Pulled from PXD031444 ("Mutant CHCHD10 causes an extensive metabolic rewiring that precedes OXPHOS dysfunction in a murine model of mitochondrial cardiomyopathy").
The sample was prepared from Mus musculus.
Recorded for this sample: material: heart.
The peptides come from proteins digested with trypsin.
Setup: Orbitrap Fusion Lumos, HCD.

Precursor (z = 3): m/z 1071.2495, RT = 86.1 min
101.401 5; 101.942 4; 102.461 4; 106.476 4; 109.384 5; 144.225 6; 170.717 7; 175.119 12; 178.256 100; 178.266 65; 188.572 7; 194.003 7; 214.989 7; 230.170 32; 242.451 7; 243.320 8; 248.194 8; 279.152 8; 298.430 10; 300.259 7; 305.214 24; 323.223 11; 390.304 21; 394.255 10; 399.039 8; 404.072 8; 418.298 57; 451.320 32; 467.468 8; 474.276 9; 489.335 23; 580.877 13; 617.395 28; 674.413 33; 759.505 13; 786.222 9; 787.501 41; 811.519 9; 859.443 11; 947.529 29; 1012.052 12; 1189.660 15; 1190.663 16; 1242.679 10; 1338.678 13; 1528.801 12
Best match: [+304.2071]-LAQGIC[+57.0215]LELSEASSC[+57.0215]EEFK[+304.2071]K[+304.2071], probability 90%
Chemical formula: C121[13C]21H234N28[15N]6O44S2
Calculated monoisotopic mass: 3210.7086 Da
Share of listed intensity explained: 42%
Bonds covered: 8 of 19
Protein's organism: Mus musculus
Fragment ions: 451.320 -> y(1) | 418.298 -> b(1) | 489.335 -> b(2) | 617.395 -> b(3) | 674.413 -> b(4) | 787.501 -> b(5) | 947.529 -> b(6) | 1189.660 -> b(8) | 390.304 -> a(1) | 759.505 -> a(5) | 305.214 -> intact tag | 1190.663 -> b(8)+i